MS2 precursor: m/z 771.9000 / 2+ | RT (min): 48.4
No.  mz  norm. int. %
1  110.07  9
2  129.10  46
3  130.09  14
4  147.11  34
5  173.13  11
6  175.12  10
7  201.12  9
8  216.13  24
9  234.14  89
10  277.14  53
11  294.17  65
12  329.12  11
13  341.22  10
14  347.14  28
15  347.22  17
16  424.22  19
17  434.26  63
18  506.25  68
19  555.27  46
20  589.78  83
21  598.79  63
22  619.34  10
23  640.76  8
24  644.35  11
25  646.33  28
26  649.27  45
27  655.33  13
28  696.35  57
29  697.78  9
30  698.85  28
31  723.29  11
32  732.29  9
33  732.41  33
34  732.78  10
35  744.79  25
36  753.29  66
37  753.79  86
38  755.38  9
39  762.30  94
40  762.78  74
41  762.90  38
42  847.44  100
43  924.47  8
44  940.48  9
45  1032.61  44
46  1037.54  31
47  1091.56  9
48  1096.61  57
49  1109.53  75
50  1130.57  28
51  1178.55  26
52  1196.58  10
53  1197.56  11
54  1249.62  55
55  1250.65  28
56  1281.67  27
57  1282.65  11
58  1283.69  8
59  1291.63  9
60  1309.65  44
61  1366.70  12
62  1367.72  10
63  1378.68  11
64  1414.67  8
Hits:
1. HRPDLLDFDSLSK, 99%
Formula: C68H107N19O22
Calculated mass: 1541.7838 Da
Precursor mass error: +1.1 ppm
Share of listed intensity explained: 62%
Protein: MICAL-like protein 1 (MICALL1, Q8N3F8)
Organism: Homo sapiens
Neutral mass: 1541.785 Da
Residues the ladder does not order: H1-R2, P3-D4, F8-D9
Peak assignments: immonium H at 110.07, y1-H2O at 129.10, y1-NH3 at 130.09, y1 at 147.11, int SL-CO at 173.13, int SL at 201.12, y2-H2O at 216.13, y2 at 234.14, b2-NH3 at 277.14, b2 at 294.17, y3 at 347.22, b7^2 at 424.22, y4 at 434.26, b4 at 506.25, b9^2 at 555.27, b10-H2O^2 at 589.78, b10^2 at 598.79, b5 at 619.34, b11-H2O^2 at 646.33, b11^2 at 655.33, y6 at 696.35, b12^2 at 698.85, b6 at 732.41, p-H2O^2 at 762.90, b7 at 847.44, y8 at 924.47, y9 at 1037.54, b9 at 1109.53, b10-H2O at 1178.55, b10 at 1196.58, y11 at 1249.62, b11-H2O at 1291.63, b11 at 1309.65, b12-H2O at 1378.68

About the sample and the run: Material from Homo sapiens was analysed. Digested with trypsin. MS/MS fragmentation: HCD.